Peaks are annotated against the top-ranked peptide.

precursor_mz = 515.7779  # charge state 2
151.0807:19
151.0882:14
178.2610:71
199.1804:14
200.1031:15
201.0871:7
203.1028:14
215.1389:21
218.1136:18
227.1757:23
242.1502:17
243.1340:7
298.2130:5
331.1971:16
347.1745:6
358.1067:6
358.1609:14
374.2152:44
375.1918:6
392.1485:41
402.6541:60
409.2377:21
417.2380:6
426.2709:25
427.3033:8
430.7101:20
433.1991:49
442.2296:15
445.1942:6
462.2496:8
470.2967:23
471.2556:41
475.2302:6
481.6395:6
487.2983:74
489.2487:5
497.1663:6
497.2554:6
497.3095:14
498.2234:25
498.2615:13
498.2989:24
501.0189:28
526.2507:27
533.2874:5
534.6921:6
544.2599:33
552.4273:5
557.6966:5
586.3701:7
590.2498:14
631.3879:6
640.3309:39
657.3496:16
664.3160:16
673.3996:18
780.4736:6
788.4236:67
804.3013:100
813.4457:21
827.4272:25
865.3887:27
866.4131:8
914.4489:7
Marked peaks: y2+ +QA = 218.1136, y3+ +R = 374.2152, y4+ +I = 487.2983, y5+ +V = 586.3701, y6+ +S = 673.3996, y7+ +D = 788.4236, b2+ +LE = 243.1340, b3+ +D = 358.1609, b4+ +S = 445.1942, b5+ +V = 544.2599, b6+ +I = 657.3496, b7+ +R = 813.4457, b8++ +Q = 471.2556, y2-H2O+ = 200.1031, y2-NH3+ = 201.0871, b5-H2O+ = 526.2507, b8-H2O++ = 462.2496, a2+ = 215.1389
Sequence: LEDSVIRQA
Confidence in the match: 99%
Could also be: none found
Mods: none
Molecular formula: C43H75N13O16
Error: -4.1 ppm
Intensity explained: 33%
Protein match: GPI ethanolamine phosphate transferase 2, catalytic subunit (PIGG, Q5H8A4)
Protein's organism: Homo sapiens

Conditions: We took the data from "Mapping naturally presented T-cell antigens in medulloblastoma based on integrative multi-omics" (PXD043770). Organism: Homo sapiens. Conditions of this sample: material: brain tumor tissue; clinical group: medulloblastoma; extract: HLA class I immunoprecipitation (W6/32). The workflow contained no protease digestion step. Run on Orbitrap Fusion Lumos, fragmented with CID.